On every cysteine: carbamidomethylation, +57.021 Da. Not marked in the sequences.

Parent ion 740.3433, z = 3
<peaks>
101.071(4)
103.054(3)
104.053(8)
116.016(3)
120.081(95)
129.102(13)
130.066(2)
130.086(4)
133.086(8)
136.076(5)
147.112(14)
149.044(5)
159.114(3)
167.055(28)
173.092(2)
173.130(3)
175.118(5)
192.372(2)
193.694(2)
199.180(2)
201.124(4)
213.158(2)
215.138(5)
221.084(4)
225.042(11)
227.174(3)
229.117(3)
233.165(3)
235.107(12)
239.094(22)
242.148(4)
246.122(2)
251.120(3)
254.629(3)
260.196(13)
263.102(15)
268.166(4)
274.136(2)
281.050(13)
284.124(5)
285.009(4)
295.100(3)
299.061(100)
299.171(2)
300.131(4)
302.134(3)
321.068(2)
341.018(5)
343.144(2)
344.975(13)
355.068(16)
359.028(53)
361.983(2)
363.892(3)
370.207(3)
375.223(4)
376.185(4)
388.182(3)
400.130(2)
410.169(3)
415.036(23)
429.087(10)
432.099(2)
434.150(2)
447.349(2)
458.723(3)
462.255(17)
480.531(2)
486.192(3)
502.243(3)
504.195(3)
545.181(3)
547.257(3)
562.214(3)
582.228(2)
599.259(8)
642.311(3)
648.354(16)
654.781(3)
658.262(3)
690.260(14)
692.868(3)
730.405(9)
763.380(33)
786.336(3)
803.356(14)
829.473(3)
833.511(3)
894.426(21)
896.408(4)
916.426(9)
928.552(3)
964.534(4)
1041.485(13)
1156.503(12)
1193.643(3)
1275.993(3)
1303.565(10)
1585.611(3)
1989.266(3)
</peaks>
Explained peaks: 101.071: imm Q; 104.053: imm M; 120.081: imm F; 129.102: y_1-H2O+; 130.086: y_1-NH3+; 147.112: y_1+; 242.148: b_2+; 260.196: y_2+; 274.136: int(SVS); 284.124: int(DSV-H2O); 302.134: int(DSV); 370.207: b_3+; 375.223: y_3+; 376.185: int(LFD); 410.169: int(FDF); 434.150: int(CCI); 462.255: y_4+; 648.354: y_6+; 690.260: b_5+; 763.380: y_7+; 786.336: b_6-NH3+; 803.356: b_6+; 894.426: y_8+; 916.426: b_7+; 1041.485: y_9+; 1156.503: y_10+; 1303.565: y_11+
Top candidate: LQQCCILFDFMDSVSDLK
ID confidence: 99%
Monoisotopic mass: 2218.0108 Da
Mass error: -1.3 ppm
Matched intensity: 40%
Protein match: Serine/threonine-protein phosphatase 2A 56 kDa regulatory subunit alpha isoform (PPP2R5A, Q15172)
Species: Homo sapiens
Precursor neutral mass: 2218.008 Da
Residues whose order the peaks leave open: L1-Q2, S13-V14

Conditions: The sample was sourced from Homo sapiens. Sample conditions: material: ejaculated spermatozoa. enzyme=trypsin. Fragmentation | HCD.